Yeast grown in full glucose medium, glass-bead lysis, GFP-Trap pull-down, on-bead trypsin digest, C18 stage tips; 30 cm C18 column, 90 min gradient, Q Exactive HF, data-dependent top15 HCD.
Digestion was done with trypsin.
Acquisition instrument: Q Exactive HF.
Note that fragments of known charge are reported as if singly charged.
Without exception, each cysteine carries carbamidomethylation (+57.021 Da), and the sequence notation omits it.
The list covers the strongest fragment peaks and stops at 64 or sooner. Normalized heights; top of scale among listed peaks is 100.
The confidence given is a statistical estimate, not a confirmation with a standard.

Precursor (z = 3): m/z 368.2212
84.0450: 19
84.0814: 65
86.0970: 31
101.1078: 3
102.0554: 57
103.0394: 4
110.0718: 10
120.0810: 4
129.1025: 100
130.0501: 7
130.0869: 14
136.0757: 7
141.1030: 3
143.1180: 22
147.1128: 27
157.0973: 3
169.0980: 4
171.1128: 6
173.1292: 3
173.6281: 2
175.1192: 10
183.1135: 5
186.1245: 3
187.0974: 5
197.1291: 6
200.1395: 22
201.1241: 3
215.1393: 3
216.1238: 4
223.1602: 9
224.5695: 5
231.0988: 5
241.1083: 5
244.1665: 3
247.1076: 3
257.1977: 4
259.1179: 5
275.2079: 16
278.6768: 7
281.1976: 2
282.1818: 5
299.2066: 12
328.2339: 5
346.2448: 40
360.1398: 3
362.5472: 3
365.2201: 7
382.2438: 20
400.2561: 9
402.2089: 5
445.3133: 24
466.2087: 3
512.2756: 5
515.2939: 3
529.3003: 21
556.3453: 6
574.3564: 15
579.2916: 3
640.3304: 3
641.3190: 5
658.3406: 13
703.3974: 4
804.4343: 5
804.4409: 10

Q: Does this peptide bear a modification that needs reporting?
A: Modifications to report: none.

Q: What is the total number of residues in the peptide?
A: It contains 10 residues.

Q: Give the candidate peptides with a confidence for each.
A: KGITEEVAKK, very high

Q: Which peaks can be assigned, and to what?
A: y1 (147.1128) | y2 (275.2079) | y3 (346.2448) | y3++ (173.6281) | y4 (445.3133) | y4++ (223.1602) | y5 (574.3564) | y6 (703.3974) | y7 (804.4409) | b2 (186.1245) | b3 (299.2066) | b4 (400.2561) | b5 (529.3003) | b6 (658.3406) | y1-H2O (129.1025) | y1-NH3 (130.0869) | y2-H2O (257.1977) | y3-H2O (328.2339) | y5-H2O (556.3453) | y5-H2O++ (278.6768) | b2-NH3 (169.0980) | b3-H2O (281.1976) | b3-NH3 (282.1818) | b3-H2O++ (141.1030) | b4-H2O (382.2438) | b5-NH3 (512.2756) | b6-H2O (640.3304) | b6-NH3 (641.3190) | a1 (101.1078) | precursor-NH3+++ (362.5472) | int. GI-CO (143.1180) | int. GI (171.1128) | int. IT-H2O (197.1291) | int. AK (200.1395) | int. IT (215.1393) | int. TE (231.0988) | int. TEE (360.1398) | imm. E-H2O (84.0450) | imm. K-NH3 (84.0814) | imm. L/I (86.0970) | imm. E (102.0554)

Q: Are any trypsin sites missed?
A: 2 missed: after K1 and K9.

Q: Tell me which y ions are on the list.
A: y1, y2, y3, y4, y5, y6 and y7.